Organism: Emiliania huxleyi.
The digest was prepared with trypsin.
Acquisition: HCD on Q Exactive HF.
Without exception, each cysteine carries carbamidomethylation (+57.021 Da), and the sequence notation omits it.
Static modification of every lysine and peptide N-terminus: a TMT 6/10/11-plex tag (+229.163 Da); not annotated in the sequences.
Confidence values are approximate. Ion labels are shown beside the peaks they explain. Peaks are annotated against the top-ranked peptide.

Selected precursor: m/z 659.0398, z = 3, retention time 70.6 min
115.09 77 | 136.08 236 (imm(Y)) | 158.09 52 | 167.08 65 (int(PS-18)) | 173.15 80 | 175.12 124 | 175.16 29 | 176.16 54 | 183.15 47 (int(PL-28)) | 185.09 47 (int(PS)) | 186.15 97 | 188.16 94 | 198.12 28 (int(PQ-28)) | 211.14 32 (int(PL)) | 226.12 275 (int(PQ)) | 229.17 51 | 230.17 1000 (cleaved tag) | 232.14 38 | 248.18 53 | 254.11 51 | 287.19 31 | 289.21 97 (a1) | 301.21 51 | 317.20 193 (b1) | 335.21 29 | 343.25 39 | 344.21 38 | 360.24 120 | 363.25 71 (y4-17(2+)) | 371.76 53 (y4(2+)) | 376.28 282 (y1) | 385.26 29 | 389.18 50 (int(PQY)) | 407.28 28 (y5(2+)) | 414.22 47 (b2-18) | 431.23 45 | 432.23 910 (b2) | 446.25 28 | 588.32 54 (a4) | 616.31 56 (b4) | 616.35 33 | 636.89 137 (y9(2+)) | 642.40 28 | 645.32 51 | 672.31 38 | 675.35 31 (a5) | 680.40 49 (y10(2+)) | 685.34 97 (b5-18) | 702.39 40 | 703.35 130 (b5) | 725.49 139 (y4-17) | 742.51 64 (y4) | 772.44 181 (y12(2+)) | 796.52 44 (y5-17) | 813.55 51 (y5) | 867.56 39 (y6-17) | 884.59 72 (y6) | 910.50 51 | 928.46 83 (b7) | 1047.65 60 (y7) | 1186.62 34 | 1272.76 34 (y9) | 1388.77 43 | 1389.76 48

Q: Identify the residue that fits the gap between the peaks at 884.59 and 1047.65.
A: The gap amounts to 163.06; the matching residue is tyrosine (Y) at residue mass 163.06.

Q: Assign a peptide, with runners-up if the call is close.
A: SDPSSPQYAAPLRK [near certain]